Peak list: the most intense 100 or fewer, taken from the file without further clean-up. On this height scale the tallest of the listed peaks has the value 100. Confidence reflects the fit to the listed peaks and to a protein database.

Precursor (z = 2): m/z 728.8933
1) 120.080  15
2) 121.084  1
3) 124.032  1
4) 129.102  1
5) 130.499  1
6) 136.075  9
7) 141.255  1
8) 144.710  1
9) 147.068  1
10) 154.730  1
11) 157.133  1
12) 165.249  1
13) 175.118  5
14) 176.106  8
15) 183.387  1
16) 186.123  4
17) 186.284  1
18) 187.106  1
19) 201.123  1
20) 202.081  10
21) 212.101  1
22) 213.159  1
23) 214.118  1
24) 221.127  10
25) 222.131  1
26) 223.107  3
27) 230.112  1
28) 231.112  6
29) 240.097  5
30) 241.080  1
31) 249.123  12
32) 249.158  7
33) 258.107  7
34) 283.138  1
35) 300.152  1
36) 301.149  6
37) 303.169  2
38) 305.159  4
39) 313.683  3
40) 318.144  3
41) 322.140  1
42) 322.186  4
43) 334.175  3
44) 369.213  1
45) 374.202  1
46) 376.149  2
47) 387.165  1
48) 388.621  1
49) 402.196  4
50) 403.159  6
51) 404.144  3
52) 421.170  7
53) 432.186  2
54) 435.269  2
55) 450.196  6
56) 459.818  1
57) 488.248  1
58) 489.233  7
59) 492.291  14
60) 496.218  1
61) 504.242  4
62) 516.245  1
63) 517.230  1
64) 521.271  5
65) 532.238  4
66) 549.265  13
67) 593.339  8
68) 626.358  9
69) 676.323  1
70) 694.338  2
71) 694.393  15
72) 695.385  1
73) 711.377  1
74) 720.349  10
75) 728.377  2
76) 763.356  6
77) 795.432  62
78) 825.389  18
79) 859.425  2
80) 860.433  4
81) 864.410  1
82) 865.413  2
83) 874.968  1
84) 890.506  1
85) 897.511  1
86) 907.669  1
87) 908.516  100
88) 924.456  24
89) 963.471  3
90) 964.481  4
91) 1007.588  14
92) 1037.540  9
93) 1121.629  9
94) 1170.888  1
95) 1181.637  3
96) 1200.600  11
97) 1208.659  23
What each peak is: 908.516 is y8, 795.432 is y7, 1208.659 is y11, 120.080 is immonium F, 492.291 is y4, 1007.588 is y9, 549.265 is b5, 249.123 is b2, 221.127 is a2, 202.081 is SN internal, 1121.629 is y10, 593.339 is y5, 450.196 is b4, 301.149 is SNV internal, 231.112 is b2-H2O, 175.118 is y1, 521.271 is a5, 186.123 is NV-CO internal, 402.196 is TSNV internal, 305.159 is y2-NH3, 322.186 is y2, 532.238 is b5-NH3, 318.144 is b3-H2O, 432.186 is b4-H2O, 435.269 is y3, 283.138 is SNV-H2O internal, 890.506 is y8-H2O, 214.118 is NV internal, 222.131 is a2 isotope, 213.159 is VL internal, 121.084 is immonium F isotope
Possible peptides:
  FTSNVLTTTGIFR (very high, 99%)
Modified residues: none
Chemical formula: C66H105N17O20
Matched intensity: 61%
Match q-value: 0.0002
Neutral mass: 1455.772 Da

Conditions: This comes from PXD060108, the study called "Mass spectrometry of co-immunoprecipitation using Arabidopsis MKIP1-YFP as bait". Organism: Arabidopsis thaliana. The sample was digested using trypsin. Run on Q Exactive. Charge deconvolution was applied to those fragments whose charge was readable.